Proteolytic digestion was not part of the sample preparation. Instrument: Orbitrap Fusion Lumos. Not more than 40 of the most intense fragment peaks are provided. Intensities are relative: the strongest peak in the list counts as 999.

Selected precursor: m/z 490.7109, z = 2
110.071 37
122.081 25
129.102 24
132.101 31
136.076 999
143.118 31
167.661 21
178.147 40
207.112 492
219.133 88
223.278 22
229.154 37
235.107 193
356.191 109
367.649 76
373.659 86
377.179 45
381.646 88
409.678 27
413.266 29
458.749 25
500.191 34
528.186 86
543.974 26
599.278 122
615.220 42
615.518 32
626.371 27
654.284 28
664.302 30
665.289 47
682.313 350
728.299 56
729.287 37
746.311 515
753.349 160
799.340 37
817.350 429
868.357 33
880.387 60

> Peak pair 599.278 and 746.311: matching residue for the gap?
Gap of 147.033 observed, consistent with residue mass 147.035 for methionine (M) with oxidation.

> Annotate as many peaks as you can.
- y1 +L, 132.101
- y2 +S, 219.133
- y3 +H, 356.191
- y5 +EN, 599.278
- y6 +M[Oxidation], 746.311
- y6^2, 373.659
- y7 +A, 817.350
- b2 +YA, 235.107
- b6^2, 381.646
- y6-CH4SO, 682.313
- y6-H2O, 728.299
- y6-NH3, 729.287
- y7-CH4SO, 753.349
- y7-H2O, 799.340
- a2, 207.112
- M[Oxidation]ENH internal, 528.186
- Imm-H, 110.071
- Imm-Y, 136.076

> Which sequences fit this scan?
YAM[Oxidation]ENHSL (confidence 99%)

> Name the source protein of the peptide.
Kinesin-like protein KIF15 (KIF15, Q9NS87), residues 513 to 520.